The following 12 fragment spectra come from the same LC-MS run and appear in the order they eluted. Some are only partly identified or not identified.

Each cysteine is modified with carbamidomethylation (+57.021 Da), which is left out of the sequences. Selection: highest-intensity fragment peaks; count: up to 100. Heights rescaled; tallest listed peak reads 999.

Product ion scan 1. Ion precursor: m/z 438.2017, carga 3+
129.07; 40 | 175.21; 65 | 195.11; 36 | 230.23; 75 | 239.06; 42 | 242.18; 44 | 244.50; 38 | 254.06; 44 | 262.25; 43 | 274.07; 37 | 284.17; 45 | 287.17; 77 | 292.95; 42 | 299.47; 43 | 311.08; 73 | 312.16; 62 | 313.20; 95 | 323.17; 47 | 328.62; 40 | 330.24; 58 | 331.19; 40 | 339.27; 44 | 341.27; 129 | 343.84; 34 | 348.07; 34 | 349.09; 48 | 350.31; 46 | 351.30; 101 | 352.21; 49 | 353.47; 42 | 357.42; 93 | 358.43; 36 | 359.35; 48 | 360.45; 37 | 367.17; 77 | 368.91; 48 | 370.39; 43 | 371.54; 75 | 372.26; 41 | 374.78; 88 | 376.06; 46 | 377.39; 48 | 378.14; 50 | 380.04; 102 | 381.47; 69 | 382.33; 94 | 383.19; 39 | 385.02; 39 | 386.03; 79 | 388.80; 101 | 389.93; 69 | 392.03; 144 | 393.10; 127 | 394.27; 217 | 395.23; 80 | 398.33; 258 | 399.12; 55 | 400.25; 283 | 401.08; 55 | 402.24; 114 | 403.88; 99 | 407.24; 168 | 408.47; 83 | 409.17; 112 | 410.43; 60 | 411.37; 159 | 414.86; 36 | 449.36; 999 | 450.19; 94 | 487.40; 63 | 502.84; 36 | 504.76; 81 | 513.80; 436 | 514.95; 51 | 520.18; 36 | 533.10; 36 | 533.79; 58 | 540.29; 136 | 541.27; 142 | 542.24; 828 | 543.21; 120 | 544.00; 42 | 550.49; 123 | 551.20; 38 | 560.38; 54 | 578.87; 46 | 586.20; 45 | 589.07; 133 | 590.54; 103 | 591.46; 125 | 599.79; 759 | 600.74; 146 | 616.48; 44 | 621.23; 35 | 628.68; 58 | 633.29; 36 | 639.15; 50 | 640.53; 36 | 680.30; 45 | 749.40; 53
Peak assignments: y1+ = 175.21, b3+ = 230.23, b4+ = 287.17, y3-NH3+ or y11-H2O+++ = 394.27, y3+ = 411.37, y8++ = 449.36, y9++ = 513.80, y4+ = 540.29, y10++ = 542.24, y11++ = 599.79
Candidate: GGDGEGSNVEHVR
Match confidence: 99%
Lower-ranked matches: none close

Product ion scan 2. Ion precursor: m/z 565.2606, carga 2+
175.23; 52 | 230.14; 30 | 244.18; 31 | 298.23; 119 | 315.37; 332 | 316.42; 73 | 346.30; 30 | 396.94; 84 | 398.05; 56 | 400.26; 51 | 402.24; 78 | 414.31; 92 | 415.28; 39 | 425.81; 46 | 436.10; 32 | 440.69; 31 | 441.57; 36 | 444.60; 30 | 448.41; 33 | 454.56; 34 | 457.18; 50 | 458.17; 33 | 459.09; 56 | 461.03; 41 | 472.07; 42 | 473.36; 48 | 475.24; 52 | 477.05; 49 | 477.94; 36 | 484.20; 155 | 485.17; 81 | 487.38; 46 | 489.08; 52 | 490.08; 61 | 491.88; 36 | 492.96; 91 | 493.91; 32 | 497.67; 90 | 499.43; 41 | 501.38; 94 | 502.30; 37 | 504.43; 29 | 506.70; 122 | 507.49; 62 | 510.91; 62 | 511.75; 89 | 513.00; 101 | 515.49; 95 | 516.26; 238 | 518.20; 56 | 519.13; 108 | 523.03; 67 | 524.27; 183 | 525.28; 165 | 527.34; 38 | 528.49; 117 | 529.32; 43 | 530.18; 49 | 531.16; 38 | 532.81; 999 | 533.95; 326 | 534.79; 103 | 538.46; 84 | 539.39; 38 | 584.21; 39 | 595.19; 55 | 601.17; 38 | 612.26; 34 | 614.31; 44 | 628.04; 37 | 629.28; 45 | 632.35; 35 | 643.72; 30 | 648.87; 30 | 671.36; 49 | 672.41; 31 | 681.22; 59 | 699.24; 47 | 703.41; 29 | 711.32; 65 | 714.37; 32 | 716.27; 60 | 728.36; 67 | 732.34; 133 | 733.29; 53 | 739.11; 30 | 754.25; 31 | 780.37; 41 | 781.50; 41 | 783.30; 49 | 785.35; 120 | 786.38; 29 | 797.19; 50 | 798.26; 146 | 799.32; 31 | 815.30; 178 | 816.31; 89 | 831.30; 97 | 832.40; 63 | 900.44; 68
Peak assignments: b2+ = 230.14, y3-NH3+ = 298.23, y3+ = 315.37, b4+ = 402.24, y4+ = 414.31, b5+ = 459.09, y7+ = 671.36, b8-NH3+ = 699.24, b8+ = 716.27, y8+ = 728.36, y9+ = 785.35, y9+ 13C = 786.38, b9-NH3+ = 798.26, b9-NH3+ 13C = 799.32, b9+ = 815.30, b9+ 13C = 816.31, y10+ = 900.44
Candidate: DNDGGDAAVPAK
Match confidence: 99%
Lower-ranked matches: none close

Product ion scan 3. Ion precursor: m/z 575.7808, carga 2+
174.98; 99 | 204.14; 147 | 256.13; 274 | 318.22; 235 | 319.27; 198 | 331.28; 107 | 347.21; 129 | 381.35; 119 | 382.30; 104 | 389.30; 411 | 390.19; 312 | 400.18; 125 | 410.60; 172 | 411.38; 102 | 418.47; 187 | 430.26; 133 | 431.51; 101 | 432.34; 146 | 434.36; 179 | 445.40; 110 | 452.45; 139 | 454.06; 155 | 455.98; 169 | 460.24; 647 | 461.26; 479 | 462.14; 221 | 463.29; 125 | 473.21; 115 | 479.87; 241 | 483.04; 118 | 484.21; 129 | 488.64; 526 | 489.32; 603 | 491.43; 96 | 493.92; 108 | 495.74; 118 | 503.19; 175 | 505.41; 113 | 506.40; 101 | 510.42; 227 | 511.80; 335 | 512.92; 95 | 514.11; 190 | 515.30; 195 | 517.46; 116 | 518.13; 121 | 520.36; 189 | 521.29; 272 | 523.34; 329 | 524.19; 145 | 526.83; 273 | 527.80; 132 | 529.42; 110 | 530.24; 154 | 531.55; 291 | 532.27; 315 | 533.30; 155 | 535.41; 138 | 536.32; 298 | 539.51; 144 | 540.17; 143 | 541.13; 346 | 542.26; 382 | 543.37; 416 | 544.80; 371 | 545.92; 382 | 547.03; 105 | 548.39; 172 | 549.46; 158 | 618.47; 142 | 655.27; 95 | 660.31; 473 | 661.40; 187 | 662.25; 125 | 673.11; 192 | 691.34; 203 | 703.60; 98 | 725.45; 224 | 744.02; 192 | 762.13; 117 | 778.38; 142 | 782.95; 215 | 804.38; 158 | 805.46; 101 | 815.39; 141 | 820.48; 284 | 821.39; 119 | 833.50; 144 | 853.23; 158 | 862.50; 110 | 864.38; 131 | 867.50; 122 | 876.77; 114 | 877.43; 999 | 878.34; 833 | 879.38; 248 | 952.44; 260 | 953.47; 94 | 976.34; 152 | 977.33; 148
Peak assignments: b2+ = 174.98, y2+ = 204.14, b3-H2O+ = 256.13, y3+ = 318.22, b4+ = 331.28, y4+ = 389.30, y5+ = 460.24, b5-H2O+ = 473.21, y10++ = 488.64, y11++ = 532.27, y7+ = 660.31, y7+ 13C = 661.40, b7+ = 691.34, b9-H2O+ = 815.39, y8+ = 820.48, y8+ 13C = 821.39, b9+ = 833.50, y9+ = 877.43, y10+ = 976.34
Candidate: SSVGCTVAANGK
Match confidence: 99%
Lower-ranked matches: none close

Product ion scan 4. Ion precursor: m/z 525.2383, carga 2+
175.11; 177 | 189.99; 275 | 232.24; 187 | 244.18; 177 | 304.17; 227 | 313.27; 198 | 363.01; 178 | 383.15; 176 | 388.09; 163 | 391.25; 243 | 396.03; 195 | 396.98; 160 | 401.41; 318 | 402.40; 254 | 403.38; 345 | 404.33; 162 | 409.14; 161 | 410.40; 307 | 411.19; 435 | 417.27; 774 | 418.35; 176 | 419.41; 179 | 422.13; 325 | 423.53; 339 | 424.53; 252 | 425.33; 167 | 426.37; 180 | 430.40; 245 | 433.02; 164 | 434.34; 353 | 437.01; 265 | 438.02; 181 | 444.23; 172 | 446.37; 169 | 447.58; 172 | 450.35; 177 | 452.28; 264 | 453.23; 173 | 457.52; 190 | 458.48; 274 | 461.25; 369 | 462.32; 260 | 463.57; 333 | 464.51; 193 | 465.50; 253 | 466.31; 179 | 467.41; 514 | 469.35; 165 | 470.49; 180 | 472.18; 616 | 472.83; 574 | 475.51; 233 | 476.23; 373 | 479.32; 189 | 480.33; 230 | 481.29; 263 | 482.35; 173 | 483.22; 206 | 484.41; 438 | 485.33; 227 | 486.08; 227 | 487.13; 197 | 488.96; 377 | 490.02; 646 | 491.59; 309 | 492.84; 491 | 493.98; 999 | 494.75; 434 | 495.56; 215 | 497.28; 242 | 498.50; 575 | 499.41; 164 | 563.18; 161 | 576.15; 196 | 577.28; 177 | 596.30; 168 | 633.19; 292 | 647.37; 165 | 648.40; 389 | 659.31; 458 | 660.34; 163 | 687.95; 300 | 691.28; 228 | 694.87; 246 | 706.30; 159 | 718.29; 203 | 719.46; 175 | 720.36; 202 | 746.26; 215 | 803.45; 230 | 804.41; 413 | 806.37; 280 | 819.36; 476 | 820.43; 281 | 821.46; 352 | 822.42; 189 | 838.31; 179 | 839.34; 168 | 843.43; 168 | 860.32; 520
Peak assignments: y1+ = 175.11, b1+ = 189.99, b2+ = 304.17, a3+ = 363.01, b3+ = 391.25, y3+ = 417.27, y3+ 13C = 418.35, b5+ = 633.19, y5+ = 659.31, y5+ 13C = 660.34, y6+ = 746.26, y7+ = 860.32
Candidate: [+42.0106]-M[+15.9949]NSEINQR
Match confidence: 90%
Lower-ranked matches: none close

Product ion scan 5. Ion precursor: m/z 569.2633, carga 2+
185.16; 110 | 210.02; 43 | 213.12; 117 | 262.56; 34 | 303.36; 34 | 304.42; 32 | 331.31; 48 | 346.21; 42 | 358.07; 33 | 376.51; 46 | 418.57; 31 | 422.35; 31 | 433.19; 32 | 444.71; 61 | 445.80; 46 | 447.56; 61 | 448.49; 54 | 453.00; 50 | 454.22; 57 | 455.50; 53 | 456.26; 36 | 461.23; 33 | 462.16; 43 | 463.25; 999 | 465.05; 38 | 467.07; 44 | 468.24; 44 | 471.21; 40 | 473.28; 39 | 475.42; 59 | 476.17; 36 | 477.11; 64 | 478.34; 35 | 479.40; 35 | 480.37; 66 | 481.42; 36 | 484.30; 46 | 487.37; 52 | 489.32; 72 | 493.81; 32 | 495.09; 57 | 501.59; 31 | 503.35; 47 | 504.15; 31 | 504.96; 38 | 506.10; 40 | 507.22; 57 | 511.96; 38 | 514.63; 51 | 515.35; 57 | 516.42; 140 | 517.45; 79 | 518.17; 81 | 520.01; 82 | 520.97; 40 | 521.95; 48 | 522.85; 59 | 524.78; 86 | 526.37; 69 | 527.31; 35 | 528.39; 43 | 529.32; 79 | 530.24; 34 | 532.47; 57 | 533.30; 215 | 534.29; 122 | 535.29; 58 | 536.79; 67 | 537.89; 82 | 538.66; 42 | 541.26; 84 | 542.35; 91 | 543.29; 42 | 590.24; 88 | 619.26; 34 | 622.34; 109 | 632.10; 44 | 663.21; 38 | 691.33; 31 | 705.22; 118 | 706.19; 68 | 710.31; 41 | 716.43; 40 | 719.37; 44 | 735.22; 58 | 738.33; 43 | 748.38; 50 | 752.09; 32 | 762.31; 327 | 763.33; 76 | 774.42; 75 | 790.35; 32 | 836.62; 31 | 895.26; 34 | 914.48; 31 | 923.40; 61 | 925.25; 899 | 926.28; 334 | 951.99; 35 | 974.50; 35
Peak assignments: a2+ = 185.16, b2+ = 213.12, y3+ = 346.21, b4+ = 433.19, y8++ = 463.25, y9++ = 520.01, y5+ = 590.24, b6+ = 663.21, y6+ = 705.22, y6+ 13C = 706.19, y7+ = 762.31, y7+ 13C = 763.33, y8+ = 925.25, y8+ 13C = 926.28
Candidate: VIYGDDENGR
Match confidence: 99%
Lower-ranked matches: none close

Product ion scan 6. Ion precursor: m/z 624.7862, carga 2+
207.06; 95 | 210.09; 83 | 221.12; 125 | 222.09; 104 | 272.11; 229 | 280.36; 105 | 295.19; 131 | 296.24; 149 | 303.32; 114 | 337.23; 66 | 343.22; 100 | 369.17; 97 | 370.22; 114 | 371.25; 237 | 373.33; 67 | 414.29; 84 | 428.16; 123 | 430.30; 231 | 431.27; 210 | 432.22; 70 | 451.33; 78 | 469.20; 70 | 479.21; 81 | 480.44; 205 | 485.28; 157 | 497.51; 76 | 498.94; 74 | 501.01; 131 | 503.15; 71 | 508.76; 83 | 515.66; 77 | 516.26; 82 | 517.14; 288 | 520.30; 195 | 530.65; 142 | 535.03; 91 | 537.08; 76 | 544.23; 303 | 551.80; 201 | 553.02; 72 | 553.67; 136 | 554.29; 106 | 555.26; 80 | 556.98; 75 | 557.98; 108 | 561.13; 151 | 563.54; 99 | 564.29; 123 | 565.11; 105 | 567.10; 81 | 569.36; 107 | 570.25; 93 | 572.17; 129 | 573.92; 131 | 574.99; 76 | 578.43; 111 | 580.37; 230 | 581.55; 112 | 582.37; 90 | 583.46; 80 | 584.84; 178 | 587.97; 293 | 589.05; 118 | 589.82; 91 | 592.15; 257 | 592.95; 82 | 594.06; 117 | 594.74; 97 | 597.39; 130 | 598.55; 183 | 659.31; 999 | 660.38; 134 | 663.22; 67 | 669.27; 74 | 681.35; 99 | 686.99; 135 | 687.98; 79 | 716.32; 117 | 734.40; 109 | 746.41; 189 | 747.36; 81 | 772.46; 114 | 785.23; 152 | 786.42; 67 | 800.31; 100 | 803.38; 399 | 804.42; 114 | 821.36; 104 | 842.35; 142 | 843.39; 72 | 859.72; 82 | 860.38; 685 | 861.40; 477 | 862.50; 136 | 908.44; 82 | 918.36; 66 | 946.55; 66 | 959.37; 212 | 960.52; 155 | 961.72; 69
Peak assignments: b2-H2O+ = 272.11, y2+ = 303.32, b4-H2O+ = 428.16, b5+ = 503.15, y4+ = 544.23, b6-H2O+ = 572.17, y5+ = 659.31, y5+ 13C = 660.38, y6+ = 746.41, y6+ 13C = 747.36, b8-H2O+ = 800.31, y7+ = 803.38, y7+ 13C = 804.42, y8+ = 860.38, y8+ 13C = 861.40, a9+ = 918.36, b9+ = 946.55, y9+ = 959.37, y9+ 13C = 960.52
Candidate: ECVGGSDLQQR
Match confidence: 99%
Lower-ranked matches: none close

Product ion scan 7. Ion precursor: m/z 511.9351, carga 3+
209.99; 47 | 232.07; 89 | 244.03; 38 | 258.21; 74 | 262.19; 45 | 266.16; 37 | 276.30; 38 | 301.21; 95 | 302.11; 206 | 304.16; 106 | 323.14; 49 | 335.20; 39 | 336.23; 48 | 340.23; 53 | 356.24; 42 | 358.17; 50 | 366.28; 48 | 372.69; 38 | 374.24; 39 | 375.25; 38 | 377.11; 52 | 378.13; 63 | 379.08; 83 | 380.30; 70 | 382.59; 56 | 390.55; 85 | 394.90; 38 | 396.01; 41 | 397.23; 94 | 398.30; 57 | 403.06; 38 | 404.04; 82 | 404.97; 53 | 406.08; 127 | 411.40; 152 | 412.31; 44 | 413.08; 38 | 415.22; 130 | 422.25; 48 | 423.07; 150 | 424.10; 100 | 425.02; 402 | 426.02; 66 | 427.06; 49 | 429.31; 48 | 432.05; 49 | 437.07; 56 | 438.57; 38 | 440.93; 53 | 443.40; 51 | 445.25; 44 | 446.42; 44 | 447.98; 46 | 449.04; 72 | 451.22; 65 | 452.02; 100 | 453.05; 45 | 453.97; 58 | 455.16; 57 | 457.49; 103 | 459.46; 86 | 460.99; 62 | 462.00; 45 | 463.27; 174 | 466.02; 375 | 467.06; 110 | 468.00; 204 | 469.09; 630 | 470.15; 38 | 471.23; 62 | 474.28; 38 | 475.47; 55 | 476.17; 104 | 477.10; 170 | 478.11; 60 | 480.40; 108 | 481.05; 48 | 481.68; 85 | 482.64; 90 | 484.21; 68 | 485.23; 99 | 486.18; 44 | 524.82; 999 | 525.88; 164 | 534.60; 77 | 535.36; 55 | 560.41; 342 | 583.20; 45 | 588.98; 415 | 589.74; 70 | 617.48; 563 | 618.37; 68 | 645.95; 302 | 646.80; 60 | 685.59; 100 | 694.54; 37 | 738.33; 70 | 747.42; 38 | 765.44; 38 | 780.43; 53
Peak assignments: b2+ = 244.03, b3+ = 301.21, b4+ = 358.17, b5-H2O+ = 397.23, y8++ = 411.40, b5+ = 415.22, y4+ = 466.02, y4+ 13C = 467.06, y9++ = 468.00, y16+++ or b6-NH3+ = 469.09, y11++ = 524.82, y12++ = 560.41, y13++ = 588.98, y14++ = 617.48, y15++ = 645.95
Candidate: [+42.0106]-SNGGGAGGLGAARPPPR
Match confidence: 99%
Lower-ranked matches: none close

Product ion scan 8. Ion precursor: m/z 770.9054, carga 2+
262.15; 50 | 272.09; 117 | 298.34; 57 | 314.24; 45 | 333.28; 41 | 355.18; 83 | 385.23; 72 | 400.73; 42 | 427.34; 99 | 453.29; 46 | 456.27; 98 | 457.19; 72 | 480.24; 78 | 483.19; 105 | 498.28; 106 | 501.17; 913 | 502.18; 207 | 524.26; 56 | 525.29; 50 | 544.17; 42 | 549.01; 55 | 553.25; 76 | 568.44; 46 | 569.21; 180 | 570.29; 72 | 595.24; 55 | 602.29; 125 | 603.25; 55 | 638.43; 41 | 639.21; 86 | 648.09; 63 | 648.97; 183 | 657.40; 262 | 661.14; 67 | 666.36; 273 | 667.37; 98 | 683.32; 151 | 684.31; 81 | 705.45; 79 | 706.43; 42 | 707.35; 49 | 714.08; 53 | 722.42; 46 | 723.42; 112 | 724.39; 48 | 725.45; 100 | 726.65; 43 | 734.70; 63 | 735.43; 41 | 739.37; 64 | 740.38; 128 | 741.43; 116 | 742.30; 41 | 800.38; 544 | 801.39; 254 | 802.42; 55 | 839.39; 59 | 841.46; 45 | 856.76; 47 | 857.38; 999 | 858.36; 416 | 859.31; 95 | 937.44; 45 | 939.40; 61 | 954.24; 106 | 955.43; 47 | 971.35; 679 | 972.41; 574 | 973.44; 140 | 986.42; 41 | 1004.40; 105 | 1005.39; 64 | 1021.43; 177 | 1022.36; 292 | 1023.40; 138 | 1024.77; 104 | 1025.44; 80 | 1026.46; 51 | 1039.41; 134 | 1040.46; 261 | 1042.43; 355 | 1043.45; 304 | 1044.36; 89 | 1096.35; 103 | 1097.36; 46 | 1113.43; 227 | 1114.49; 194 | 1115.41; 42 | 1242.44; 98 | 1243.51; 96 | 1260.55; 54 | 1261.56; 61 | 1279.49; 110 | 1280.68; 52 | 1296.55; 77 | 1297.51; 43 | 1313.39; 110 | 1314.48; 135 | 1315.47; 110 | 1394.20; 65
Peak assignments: no ion series assigned
Candidate: unknown

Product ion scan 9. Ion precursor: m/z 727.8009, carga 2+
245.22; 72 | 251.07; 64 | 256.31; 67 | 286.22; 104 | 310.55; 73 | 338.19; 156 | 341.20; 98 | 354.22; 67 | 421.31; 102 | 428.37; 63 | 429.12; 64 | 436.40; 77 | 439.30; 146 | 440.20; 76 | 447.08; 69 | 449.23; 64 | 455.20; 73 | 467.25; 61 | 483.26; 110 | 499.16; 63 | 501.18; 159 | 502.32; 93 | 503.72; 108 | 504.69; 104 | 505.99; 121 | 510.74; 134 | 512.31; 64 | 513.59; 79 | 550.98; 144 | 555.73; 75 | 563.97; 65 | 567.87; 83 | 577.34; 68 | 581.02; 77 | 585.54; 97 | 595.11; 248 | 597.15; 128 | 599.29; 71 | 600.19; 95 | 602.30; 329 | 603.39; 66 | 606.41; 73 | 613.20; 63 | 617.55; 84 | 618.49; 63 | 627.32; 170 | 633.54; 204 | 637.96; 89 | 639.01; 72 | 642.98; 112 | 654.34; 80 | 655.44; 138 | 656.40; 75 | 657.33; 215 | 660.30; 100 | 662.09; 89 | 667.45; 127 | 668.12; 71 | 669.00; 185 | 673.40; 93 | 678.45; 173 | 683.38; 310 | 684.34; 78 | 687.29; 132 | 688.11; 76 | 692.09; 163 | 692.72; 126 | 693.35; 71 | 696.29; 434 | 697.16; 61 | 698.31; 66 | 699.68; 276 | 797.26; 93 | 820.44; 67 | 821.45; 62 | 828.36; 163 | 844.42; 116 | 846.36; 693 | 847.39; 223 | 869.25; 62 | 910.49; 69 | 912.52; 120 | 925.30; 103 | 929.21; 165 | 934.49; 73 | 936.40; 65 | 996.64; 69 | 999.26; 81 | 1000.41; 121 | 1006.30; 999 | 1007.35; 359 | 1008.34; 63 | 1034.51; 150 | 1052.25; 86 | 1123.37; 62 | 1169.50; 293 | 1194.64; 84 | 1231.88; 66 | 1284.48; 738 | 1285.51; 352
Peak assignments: b3+ = 286.22, y2+ = 338.19, b4+ = 449.23, y3-H2O+ = 483.26, y3+ = 501.18, y7++ = 503.72, y4+ = 602.30, y4+ 13C = 603.39, y9++ = 642.98, y10++ = 678.45, y6-H2O+ = 828.36, y6+ = 846.36, y6+ 13C = 847.39, b8-H2O+ = 936.40, y7+ = 1006.30, y7+ 13C = 1007.35, y8+ = 1169.50, y9+ = 1284.48, y9+ 13C = 1285.51
Candidate: VADYCEDTYYR
Match confidence: 99%
Lower-ranked matches: none close

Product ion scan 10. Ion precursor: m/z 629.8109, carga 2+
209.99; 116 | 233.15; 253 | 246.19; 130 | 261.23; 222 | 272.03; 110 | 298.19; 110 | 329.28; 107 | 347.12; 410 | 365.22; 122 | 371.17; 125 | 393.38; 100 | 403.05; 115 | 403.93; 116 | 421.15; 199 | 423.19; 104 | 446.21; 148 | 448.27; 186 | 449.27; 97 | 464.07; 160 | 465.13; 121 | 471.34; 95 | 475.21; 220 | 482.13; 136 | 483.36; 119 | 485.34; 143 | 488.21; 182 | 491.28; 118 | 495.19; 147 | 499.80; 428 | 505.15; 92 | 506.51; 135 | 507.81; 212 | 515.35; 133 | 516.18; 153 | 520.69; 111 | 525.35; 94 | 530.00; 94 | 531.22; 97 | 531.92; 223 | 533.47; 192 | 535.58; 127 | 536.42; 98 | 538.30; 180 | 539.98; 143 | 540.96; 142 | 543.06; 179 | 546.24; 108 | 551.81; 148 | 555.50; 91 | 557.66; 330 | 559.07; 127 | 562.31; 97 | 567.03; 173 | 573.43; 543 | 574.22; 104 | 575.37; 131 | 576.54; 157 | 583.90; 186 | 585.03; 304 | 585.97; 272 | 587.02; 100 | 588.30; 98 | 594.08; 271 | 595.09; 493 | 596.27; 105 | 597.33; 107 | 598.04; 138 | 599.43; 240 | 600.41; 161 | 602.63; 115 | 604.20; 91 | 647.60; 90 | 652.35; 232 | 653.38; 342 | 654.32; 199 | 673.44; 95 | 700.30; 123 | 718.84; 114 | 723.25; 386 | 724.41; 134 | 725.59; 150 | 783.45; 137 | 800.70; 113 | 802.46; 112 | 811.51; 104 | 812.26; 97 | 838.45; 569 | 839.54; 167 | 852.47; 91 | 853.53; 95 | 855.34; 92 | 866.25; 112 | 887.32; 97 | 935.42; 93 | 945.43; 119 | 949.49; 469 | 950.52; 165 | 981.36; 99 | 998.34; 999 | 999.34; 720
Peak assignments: a2+ = 233.15, y2+ = 246.19, b2+ = 261.23, y3+ = 347.12, b3-H2O+ = 403.05, b3+ = 421.15, y4+ = 448.27, y9++ = 499.80, y10++ = 573.43, y5+ = 595.09, y5+ 13C = 596.27, y6+ = 652.35, y7+ = 723.25, y7+ 13C = 724.41, y8+ = 838.45, y8+ 13C = 839.54, y9+ = 998.34, y9+ 13C = 999.34
Candidate: IFCDAGFTTVK
Match confidence: 99%
Lower-ranked matches: none close

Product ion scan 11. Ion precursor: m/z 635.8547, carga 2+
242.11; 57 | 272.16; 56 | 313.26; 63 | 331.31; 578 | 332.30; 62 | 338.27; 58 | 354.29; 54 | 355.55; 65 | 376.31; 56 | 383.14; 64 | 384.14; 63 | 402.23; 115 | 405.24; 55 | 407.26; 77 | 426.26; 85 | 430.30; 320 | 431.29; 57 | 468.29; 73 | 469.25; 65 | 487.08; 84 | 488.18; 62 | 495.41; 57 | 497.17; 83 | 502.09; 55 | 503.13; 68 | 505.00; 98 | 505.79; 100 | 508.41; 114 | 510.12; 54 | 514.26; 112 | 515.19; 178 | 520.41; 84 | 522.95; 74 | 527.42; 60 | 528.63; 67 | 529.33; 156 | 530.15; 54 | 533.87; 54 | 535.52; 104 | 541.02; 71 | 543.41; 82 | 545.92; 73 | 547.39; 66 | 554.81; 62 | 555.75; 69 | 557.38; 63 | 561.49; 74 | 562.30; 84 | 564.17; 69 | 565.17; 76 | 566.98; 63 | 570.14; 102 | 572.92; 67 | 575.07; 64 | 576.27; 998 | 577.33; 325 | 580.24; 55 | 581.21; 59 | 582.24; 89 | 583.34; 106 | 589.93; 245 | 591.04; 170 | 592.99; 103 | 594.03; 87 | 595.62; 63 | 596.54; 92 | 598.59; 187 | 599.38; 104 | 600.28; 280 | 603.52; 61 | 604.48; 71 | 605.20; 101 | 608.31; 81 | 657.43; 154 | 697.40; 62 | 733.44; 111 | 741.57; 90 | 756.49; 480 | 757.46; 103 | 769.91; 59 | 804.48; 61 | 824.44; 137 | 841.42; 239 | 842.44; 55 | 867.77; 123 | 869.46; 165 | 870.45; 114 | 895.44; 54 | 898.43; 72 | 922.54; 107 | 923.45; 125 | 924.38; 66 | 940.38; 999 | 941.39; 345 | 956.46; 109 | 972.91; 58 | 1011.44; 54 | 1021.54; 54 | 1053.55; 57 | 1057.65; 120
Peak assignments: b3-H2O+ = 242.11, y3+ = 331.31, b5+ = 402.23, y4+ = 430.30, y4+ 13C = 431.29, b6-H2O+ = 497.17, b6+ = 515.19, y5+ = 543.41, y6+ = 657.43, y7+ = 756.49, y7+ 13C = 757.46, b9-NH3+ = 824.44, b9+ = 841.42, b9+ 13C = 842.44, y8+ = 869.46, y8+ 13C = 870.45, b10-H2O+ or y9-H2O+ = 922.54, b10-NH3+ or y9-NH3+ = 923.45, y9+ or b10+ = 940.38
Candidate: SGDAAIVNLVPSK
Match confidence: 90%
Lower-ranked matches: none close

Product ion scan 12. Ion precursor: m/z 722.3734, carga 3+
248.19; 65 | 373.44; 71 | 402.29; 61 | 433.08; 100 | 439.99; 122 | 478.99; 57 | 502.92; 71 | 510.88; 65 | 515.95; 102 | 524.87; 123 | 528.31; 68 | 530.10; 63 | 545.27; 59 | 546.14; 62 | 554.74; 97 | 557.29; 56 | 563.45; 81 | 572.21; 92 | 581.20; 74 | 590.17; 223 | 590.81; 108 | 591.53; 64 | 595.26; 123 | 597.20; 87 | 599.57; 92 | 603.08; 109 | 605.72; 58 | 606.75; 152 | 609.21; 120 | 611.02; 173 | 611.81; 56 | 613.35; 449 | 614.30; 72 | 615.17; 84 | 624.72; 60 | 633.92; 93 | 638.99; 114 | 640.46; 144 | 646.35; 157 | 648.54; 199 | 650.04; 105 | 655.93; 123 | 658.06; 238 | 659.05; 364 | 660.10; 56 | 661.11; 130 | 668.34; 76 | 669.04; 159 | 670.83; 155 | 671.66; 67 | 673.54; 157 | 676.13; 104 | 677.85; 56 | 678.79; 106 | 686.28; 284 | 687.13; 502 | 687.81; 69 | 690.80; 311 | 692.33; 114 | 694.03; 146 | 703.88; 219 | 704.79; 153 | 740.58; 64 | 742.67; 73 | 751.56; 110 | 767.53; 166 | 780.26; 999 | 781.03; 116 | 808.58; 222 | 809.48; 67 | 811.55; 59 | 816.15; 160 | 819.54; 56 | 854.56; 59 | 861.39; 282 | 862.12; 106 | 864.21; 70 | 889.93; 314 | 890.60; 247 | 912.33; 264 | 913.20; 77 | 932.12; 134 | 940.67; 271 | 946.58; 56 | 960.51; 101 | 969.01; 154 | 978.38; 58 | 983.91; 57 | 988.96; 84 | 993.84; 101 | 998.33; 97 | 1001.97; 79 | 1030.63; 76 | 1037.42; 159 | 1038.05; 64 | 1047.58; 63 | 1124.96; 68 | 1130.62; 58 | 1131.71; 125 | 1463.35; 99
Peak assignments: no ion series assigned
Candidate: unassigned

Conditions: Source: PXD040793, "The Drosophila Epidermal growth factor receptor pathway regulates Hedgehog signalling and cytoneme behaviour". Sample from Drosophila melanogaster. Larvae expressing UAS-Ihog-RFP or UAS-RFP (act-Gal4, Gal80ts, 18 h); RFP-Trap agarose immunoprecipitation; single SDS-PAGE gel slice, in-gel trypsin digestion; nanoLC C18 150 min gradient; LTQ-Orbitrap Velos DDA top20 CID. The peptides come from proteins digested with trypsin. These are CID spectra acquired on LTQ Orbitrap Velos. Fragment tolerance: 0.5 m/z.